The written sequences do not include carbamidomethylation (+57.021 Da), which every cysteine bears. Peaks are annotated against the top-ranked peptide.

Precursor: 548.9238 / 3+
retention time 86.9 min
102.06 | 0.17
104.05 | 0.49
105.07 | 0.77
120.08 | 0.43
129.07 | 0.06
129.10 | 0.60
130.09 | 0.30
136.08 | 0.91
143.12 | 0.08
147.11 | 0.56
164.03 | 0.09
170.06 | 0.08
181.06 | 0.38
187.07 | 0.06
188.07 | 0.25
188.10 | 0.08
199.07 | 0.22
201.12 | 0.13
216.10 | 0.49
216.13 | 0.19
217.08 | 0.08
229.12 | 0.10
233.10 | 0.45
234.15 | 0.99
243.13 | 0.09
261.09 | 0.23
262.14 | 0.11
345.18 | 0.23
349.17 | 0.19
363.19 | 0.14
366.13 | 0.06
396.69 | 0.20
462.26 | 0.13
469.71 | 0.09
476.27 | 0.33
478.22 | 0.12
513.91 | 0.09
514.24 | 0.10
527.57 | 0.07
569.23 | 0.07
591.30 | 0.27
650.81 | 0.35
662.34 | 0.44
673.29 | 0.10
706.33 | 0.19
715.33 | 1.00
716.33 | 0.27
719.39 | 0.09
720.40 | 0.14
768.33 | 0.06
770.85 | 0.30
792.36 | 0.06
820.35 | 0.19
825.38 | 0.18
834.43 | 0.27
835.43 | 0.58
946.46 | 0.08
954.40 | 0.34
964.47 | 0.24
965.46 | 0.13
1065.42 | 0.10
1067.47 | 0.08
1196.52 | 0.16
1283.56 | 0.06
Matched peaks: y1 +K = 147.11 | y2 +S = 234.15 | y3 +E = 363.19 | y4 +L = 476.27 | y5 +D = 591.30 | y6 +A = 662.34 | y11++ = 650.81 | y12++ +E = 715.33 | b2 +SQ = 216.10 | b6 = 673.29 | y1-H2O = 129.10 | y1-NH3 = 130.09 | y2-H2O = 216.13 | y3-H2O = 345.18 | y8-NH3++ = 478.22 | y12-H2O++ = 706.33 | y13-NH3++ = 770.85 | b2-NH3 = 199.07 | a2 = 188.10 | internal EG = 187.07 | internal DL-CO = 201.12 | internal ES = 217.08 | internal DL = 229.12 | internal LE = 243.13 | E immonium = 102.06 | F immonium = 120.08 | Y immonium = 136.08
Peptide: SQEGRDFYADLESK
Match confidence: 0.99
Other candidates: none found
Modified residues: none
Chemical formula: C70H105N19O27
Calculated monoisotopic mass: 1643.7427 Da
Precursor mass error: +4.2 ppm
Cleavages seen: 9 of 13
Protein: Tyrosine-protein phosphatase non-receptor type 23 (PTPN23, Q9H3S7)
Position in protein: 672-685
Residues whose order the peaks leave open: S1-Q2, G4-D6, F7-Y8

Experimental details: Biological source: Homo sapiens. Sample details: method: Q Exactive, LC-MS/MS. Enzyme used for proteolysis: trypsin. Ion dissociation was performed by HCD.